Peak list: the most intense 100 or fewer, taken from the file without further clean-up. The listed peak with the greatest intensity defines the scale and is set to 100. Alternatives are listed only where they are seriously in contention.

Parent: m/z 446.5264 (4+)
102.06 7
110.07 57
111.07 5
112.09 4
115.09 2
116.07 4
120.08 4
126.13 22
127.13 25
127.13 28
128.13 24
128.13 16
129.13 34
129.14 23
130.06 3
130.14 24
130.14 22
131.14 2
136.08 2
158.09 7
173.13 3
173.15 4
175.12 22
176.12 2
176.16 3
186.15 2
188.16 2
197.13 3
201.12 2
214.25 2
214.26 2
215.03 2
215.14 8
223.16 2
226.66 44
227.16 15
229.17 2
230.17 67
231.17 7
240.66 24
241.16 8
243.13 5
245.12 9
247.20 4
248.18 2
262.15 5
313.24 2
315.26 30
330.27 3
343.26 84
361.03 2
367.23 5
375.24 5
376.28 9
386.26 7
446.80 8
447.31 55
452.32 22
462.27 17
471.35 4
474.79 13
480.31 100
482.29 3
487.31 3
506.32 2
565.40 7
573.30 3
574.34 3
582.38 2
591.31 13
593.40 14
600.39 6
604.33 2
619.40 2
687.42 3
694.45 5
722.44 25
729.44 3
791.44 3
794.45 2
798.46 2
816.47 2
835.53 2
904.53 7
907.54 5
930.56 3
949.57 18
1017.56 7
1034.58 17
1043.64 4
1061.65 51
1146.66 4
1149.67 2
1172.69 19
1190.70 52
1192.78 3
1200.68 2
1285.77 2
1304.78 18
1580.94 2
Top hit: (+229.16)-LHLELK(+229.16)ESLSR
Chance of being right: 99%
Modified residues: a TMT 6/10/11-plex tag on the N-terminus and a TMT 6/10/11-plex tag on K6; Theoretical neutral mass: 1782.0769 Da; Error: -0.2 ppm; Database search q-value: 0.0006; From protein: SEC23-interacting protein (SEC23IP, Q9Y6Y8); Protein positions: 855-865; Species: Homo sapiens
Peak labels: 102.06 -> E immonium, 110.07 -> H immonium, 111.07 -> H immonium isotope, 112.09 -> R-NH3 immonium, 126.13 -> tag reporter, 127.13 -> tag reporter, 127.13 -> tag reporter, 128.13 -> tag reporter, 128.13 -> tag reporter, 129.13 -> tag reporter, 129.14 -> tag reporter, 130.14 -> tag reporter, 130.14 -> tag reporter, 131.14 -> tag reporter, 158.09 -> y1-NH3, 173.13 -> int(SL-CO), 175.12 -> y1, 176.12 -> y1 isotope, 201.12 -> int(SL), 215.14 -> int(LE-CO), 230.17 -> intact tag, 231.17 -> intact tag isotope, 240.66 -> b2++, 241.16 -> b2++ isotope, 243.13 -> int(LE), 245.12 -> y2-NH3, 262.15 -> y2, 315.26 -> a1, 343.26 -> b1, 375.24 -> y3, 452.32 -> a2, 462.27 -> y4, 471.35 -> int(LK(+229.16)), 474.79 -> y6++, 480.31 -> b2, 487.31 -> int(K(+229.16)E), 565.40 -> a3, 573.30 -> y5-H2O, 574.34 -> int(K(+229.16)ES), 582.38 -> int(ELK(+229.16)-H2O), 591.31 -> y5, 593.40 -> b3, 600.39 -> int(ELK(+229.16)), 687.42 -> int(LK(+229.16)ES), 694.45 -> a4, 722.44 -> b4, 729.44 -> int(ELK(+229.16)E), 835.53 -> b5, 930.56 -> y6-H2O, 1043.64 -> y7-H2O, 1061.65 -> y7, 1172.69 -> y8-H2O, 1190.70 -> y8, 1192.78 -> b6, 1285.77 -> y9-H2O

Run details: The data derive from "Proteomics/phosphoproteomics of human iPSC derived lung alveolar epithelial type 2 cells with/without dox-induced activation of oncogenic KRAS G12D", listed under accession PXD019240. The sample comes from Homo sapiens. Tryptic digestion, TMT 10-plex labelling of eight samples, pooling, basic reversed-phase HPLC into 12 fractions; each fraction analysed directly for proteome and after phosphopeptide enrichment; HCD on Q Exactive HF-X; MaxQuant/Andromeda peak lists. Recorded for this sample: strain: iPSC line with NKX2-1 GFP and SFTPC tdTomato reporters; material: iPSC-derived alveolar epithelial type 2 cells; genotype: doxycycline-inducible KRAS G12D in AAVS1; extract: whole proteome; tmt mix: doxycycline vs vehicle. Digested with trypsin. The mass spectrometer was Q Exactive HF-X. Peaks come from MaxQuant's processed lists, in which most multiply charged fragments are given as 1+.